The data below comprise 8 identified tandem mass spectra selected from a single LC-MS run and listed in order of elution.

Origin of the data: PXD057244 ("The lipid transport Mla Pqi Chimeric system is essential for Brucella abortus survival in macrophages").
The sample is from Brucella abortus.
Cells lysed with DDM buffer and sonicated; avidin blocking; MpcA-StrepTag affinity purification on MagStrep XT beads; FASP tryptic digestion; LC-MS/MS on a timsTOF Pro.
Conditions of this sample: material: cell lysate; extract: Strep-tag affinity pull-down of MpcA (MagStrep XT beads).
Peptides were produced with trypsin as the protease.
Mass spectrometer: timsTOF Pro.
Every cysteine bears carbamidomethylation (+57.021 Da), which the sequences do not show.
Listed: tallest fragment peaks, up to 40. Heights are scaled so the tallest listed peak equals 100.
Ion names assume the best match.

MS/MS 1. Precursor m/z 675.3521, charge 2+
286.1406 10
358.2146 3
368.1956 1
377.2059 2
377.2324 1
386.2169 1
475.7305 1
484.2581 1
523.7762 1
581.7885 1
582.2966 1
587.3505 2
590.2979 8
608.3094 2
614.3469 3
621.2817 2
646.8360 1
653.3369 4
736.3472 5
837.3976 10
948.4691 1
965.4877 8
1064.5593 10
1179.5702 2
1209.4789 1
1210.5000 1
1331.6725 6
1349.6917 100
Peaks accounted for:
736.3472 → y6
837.3976 → y7
965.4877 → y8
1064.5593 → y9
1179.5702 → y10
590.2979 → y10(2+)
646.8360 → y11(2+)
286.1406 → b3
614.3469 → b6
948.4691 → y8-NH3
523.7762 → y9-H2O(2+)
581.7885 → y10-NH3(2+)
1349.6917 → precursor
Interpretation: GIDVKTETETTR [secure]
Precursor mass error: +4.6 ppm
Matched intensity: 84%
Source protein: Elongation factor G (fusA, Q57CQ5)
Residues: 294-305
Order not shown by the fragments: E7-R12

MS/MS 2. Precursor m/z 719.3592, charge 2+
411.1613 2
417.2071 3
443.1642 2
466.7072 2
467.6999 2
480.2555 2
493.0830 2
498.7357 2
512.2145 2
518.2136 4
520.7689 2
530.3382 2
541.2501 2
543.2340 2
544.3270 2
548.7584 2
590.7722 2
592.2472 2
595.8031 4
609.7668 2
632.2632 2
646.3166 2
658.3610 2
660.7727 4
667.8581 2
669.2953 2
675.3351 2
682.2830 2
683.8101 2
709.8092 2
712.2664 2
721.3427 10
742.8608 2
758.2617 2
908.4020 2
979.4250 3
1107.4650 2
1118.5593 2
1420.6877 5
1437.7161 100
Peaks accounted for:
530.3382 → y5
1118.5593 → y10
908.4020 → b7
979.4250 → b8
646.3166 → b11(2+)
Interpretation: YREMVNDAQIAK [probable]
Precursor mass error: -3.0 ppm
Matched intensity: 6%
Source protein: Ribonucleoside-diphosphate reductase (nrdE, Q577C8)
Residues: 330-341
Order not shown by the fragments: Y1-R2, E3-D7, Q9-A11

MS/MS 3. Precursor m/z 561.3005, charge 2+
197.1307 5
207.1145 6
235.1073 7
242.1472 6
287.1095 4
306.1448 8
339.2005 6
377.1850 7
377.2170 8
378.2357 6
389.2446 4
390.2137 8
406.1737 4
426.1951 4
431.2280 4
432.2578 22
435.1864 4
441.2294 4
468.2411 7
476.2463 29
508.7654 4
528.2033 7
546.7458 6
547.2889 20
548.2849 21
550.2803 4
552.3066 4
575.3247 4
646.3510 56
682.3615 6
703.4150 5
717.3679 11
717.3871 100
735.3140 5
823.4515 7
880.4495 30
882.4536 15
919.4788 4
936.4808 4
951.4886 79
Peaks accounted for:
432.2578 → y4
547.2889 → y5
646.3510 → y6
717.3871 → y7
880.4495 → y8
951.4886 → y9
242.1472 → b3
476.2463 → b5
575.3247 → b6
552.3066 → precursor-H2O(2+)
207.1145 → int(AY-CO)
235.1073 → int(AY)
306.1448 → int(AYA)
Interpretation: AVAYAVDGTVR [secure]
Precursor mass error: -1.1 ppm
Matched intensity: 68%
Source protein: Threonine--tRNA ligase (thrS, Q57D65)
Residues: 38-48
Order not shown by the fragments: A1-V2, G8-R11

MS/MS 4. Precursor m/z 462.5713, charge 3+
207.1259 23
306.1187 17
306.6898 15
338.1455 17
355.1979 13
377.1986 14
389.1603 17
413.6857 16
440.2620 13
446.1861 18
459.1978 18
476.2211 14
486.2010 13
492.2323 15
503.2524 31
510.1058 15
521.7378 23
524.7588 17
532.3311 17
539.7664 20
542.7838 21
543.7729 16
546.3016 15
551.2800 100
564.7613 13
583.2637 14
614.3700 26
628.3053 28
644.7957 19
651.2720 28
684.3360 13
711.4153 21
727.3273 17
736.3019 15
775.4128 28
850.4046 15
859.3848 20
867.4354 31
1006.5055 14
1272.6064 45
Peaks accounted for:
377.1986 → y6(2+)
867.4354 → y7
551.2800 → y9(2+)
1272.6064 → y11
355.1979 → y3-NH3
850.4046 → y7-NH3
628.3053 → y11-NH3(2+)
583.2637 → int(PHNFS)
Interpretation: IGNPHNFSFQPK [probable]
Precursor mass error: +2.4 ppm
Matched intensity: 31%
Source protein: Serine--tRNA ligase (serS, Q57DM2)
Residues: 128-139
Order not shown by the fragments: G2-N3, P4-H5, F7-K12

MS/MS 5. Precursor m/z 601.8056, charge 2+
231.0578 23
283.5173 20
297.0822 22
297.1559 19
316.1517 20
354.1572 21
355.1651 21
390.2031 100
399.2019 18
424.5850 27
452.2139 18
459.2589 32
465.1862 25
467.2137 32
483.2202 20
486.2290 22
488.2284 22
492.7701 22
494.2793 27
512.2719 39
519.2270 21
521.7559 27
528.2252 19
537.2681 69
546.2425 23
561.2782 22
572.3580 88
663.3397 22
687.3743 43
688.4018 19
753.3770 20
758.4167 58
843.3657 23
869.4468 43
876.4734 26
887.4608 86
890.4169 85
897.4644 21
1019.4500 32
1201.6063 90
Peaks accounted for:
572.3580 → y5
758.4167 → y7
887.4608 → y8
316.1517 → b3
869.4468 → y8-H2O
Interpretation: SLDEGEAIVNR [probable]
Precursor mass error: +2.3 ppm
Matched intensity: 21%
Source protein: Oxidoreductase, short chain dehydrogenase/reductase family (BruAb1_0719, Q57E40)
Residues: 38-48
Order not shown by the fragments: S1-D3, G5-E6, A7-R11

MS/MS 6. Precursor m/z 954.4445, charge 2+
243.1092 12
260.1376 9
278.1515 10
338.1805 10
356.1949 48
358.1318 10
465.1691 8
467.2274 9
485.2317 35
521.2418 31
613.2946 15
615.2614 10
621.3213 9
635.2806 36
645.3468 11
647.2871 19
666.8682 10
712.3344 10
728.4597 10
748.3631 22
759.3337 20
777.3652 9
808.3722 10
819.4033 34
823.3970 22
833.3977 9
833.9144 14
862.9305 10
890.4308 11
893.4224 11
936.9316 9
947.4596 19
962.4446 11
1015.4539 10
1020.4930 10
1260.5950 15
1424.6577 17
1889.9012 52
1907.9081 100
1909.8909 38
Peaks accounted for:
278.1515 → y2
521.2418 → y4
635.2806 → y5
748.3631 → y6
819.4033 → y7
890.4308 → y8
947.4596 → y9
1260.5950 → y12
712.3344 → y13(2+)
833.3977 → y15(2+)
243.1092 → b2
356.1949 → b3
485.2317 → b4
338.1805 → b3-H2O
467.2274 → b4-H2O
759.3337 → b6-NH3
Interpretation: NQIEYQNAGAALNNEMK [probable]
Precursor mass error: -5.2 ppm
Matched intensity: 43%
Source protein: DUF2291 domain-containing protein (BruAb2_0370, Q578Y3)
Residues: 161-177
Order not shown by the fragments: N1-Q2, Q6-A8, N14-E15, M16-K17

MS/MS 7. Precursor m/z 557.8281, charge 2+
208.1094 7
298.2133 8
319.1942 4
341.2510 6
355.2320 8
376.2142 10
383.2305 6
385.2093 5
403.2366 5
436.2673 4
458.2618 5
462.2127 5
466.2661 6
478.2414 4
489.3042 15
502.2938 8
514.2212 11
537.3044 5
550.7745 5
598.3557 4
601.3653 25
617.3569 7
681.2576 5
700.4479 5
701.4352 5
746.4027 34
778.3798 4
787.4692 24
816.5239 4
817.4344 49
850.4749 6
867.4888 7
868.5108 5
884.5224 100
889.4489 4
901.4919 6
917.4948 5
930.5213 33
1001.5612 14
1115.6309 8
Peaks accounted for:
319.1942 → y3
376.2142 → y4
489.3042 → y5
617.3569 → y6
746.4027 → y7
817.4344 → y8
930.5213 → y9
1001.5612 → y10
298.2133 → b3
867.4888 → b9
850.4749 → b9-NH3
385.2093 → int(ALAE)
Interpretation: LALAEQLGATK [secure]
Precursor mass error: +2.0 ppm
Matched intensity: 40%
Source protein: Alcohol dehydrogenase, zinc-containing (BruAb2_0800, Q577J1)
Residues: 231-241
Order not shown by the fragments: T10-K11

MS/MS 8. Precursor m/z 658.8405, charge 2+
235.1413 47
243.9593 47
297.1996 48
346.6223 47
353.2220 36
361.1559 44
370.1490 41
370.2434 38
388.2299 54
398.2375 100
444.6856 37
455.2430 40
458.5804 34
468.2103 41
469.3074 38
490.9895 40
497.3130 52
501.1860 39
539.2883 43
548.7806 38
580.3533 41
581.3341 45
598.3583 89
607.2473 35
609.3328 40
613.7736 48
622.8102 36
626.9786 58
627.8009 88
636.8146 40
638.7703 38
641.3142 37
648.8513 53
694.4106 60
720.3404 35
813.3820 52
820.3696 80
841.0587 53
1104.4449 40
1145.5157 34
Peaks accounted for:
820.3696 → y7
398.2375 → b4
497.3130 → b5
598.3583 → b6
580.3533 → b6-H2O
581.3341 → b6-NH3
694.4106 → b7-NH3
370.2434 → a4
Interpretation: NIGLVTLQEQDS [probable]
Precursor mass error: +3.4 ppm
Matched intensity: 26%
Source protein: TonB system transport protein, ExbD/TolR family (BruAb1_1684, Q57BI1)
Residues: 139-150
Order not shown by the fragments: N1-L4, L7-S12